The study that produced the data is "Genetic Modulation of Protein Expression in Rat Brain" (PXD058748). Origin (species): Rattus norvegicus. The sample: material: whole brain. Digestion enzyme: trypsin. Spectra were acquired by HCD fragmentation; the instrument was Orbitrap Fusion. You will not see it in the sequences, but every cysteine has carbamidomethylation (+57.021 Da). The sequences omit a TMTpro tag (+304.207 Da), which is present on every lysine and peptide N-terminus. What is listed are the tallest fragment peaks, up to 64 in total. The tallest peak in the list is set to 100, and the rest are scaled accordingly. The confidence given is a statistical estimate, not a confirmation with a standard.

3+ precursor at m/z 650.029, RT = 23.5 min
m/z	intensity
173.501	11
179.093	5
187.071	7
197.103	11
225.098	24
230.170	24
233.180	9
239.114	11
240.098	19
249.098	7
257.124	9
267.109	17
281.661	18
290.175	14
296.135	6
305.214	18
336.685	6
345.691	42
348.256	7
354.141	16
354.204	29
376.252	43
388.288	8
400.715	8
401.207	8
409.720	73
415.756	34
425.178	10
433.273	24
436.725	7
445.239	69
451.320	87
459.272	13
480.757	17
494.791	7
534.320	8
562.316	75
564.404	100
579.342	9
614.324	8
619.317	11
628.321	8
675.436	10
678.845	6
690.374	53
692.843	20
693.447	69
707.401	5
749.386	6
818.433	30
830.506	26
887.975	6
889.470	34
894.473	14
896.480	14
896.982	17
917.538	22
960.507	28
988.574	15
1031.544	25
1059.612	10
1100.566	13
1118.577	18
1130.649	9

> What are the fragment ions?
187.07 = int GE, 197.10 = int SH-CO, 225.10 = int SH, 239.11 = int HE-CO, 249.10 = int HE-H2O, 257.12 = int QQ, 267.11 = int HE, 296.14 = int ASH, 305.21 = intact tag, 348.26 = a1, 354.14 = int SHE, 376.25 = b1, 415.76 = y4++, 425.18 = int ASHE, 433.27 = b2, 451.32 = y1, 459.27 = y5++, 494.79 = y6++, 534.32 = a3, 562.32 = b3, 564.40 = y2, 619.32 = b10-H2O++, 628.32 = b10++, 675.44 = y3-H2O, 690.37 = b4, 692.84 = b11++, 693.45 = y3, 749.39 = b12++, 818.43 = b5, 830.51 = y4, 889.47 = b6, 917.54 = y5, 960.51 = b7, 988.57 = y6, 1031.54 = b8, 1059.61 = y7, 1100.57 = b9-H2O, 1118.58 = b9, 1130.65 = y8

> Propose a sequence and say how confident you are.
{"AGEQQAAASHELK": "99%"}

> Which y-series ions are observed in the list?
y1, y2, y3, y4, y5, y6, y7 and y8.

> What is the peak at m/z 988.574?
The peak at m/z 988.574 belongs to y6, i.e. the last 6 residues (ASHELK), charge 1+.

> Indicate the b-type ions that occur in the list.
b1, b2, b3, b4, b5, b6, b7, b8, b9, b10, b11 and b12.